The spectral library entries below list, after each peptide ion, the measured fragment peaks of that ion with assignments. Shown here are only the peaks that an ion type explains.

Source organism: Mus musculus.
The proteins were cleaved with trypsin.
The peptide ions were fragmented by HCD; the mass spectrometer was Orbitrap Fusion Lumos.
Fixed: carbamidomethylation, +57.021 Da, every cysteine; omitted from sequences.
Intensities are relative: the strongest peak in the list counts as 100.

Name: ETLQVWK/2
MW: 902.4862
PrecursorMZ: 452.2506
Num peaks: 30
129.102 56 y1-H2O
130.086 39 y1-NH3
147.112 75 y1
159.091 26 immonium W
187.144 12 int(TL-CO)
200.139 11 int(QV-CO)
203.102 21 a2
213.086 22 b2-H2O
215.138 8 int(TL)
228.134 9 int(QV)
231.097 11 b2
242.150 41 int(LQ)
258.160 12 int(VW-CO)
286.155 20 int(VW)
315.181 8 y2-H2O
316.166 18 y2-NH3
326.172 20 b3-H2O
328.693 5 y5-NH3^2
333.192 100 y2
337.208 5 y5^2
341.219 9 int(LQV)
343.198 21 int(TLQ)
432.262 60 y3
454.232 20 b4-H2O
542.309 17 y4-H2O
543.297 70 y4-NH3
553.297 7 b5-H2O
560.322 53 y4
656.381 7 y5-NH3
673.406 32 y5
Estimated confidence: 99%